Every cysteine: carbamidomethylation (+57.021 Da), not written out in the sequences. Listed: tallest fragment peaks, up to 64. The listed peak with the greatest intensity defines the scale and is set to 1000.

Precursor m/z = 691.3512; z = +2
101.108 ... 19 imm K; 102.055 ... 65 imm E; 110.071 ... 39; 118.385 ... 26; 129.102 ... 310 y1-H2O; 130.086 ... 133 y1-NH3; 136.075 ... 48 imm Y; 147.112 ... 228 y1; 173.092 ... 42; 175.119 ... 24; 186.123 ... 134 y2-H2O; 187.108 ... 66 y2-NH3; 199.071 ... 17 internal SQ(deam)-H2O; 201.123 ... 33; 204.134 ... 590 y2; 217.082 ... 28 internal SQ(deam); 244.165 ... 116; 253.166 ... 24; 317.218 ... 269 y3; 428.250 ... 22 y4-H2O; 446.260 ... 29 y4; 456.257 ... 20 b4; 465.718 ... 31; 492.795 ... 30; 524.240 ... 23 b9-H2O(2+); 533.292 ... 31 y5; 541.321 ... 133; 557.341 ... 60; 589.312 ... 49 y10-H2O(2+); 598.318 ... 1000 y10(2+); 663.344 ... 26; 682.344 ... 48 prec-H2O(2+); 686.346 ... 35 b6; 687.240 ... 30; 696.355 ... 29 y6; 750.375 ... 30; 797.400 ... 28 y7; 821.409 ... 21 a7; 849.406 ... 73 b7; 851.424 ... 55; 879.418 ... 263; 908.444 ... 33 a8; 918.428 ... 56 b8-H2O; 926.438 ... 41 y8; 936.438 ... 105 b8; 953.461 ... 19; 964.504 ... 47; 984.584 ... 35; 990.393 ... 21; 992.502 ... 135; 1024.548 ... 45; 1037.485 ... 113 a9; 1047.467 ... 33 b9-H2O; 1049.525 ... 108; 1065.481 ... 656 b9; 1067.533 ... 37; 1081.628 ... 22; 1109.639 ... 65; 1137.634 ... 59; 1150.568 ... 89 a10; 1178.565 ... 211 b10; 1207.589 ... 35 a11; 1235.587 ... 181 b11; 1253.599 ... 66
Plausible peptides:
  ADLRETYSQ(deam)LGK - secure
Mods: deamidation on Q9
Formula: C59H96N16O22
Theoretical neutral mass: 1380.6885 Da
Mass error: -0.5 ppm
Share of listed intensity explained: 75%
Backbone bonds with an ion: 9 of 11
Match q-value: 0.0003
Protein match: Myosin regulatory light chain 2, atrial isoform (MYL7, Q01449)
Location: 55-66
Organism: Homo sapiens
Residues whose order the peaks leave open: A1-D2, L3-R4

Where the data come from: The sample was prepared from Homo sapiens. Peptides were generated by digestion with trypsin. Which instrument and fragmentation? Q Exactive and HCD.